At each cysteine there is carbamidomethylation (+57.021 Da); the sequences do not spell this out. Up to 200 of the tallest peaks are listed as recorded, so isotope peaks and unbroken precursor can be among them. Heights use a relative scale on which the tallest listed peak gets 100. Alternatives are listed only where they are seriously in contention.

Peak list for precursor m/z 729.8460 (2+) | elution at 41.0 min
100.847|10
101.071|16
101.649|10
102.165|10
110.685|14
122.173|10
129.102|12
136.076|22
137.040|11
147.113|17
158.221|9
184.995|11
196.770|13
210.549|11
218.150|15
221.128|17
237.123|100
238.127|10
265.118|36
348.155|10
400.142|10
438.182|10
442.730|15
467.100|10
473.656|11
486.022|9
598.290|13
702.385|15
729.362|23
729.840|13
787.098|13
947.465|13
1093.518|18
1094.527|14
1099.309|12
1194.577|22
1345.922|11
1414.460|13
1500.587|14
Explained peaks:
147.113 → y1
218.150 → y2
702.385 → y6
1093.518 → y9
1194.577 → y10
265.118 → b2
129.102 → y1-H2O
348.155 → b3-H2O
237.123 → a2
136.076 → Imm-Y
238.127 → a2 iso1
1094.527 → y9 iso1
Shortlist:
- TYTFDEVRDNAK (prob. 90%)
Mods: none; Chemical formula: C63H95N17O23; Protein's organism: Dicentrarchus labrax; Neutral mass: 1457.677 Da

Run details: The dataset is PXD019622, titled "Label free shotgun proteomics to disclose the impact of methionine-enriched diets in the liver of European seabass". The biological material was derived from Dicentrarchus labrax. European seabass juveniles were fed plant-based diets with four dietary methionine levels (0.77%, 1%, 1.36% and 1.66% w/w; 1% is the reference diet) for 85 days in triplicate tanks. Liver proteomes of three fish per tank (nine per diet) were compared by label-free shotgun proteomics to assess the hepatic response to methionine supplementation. Sample conditions: material: liver; time: 85 days of feeding. The peptides come from proteins digested with trypsin. Note that the instrument was Q Exactive.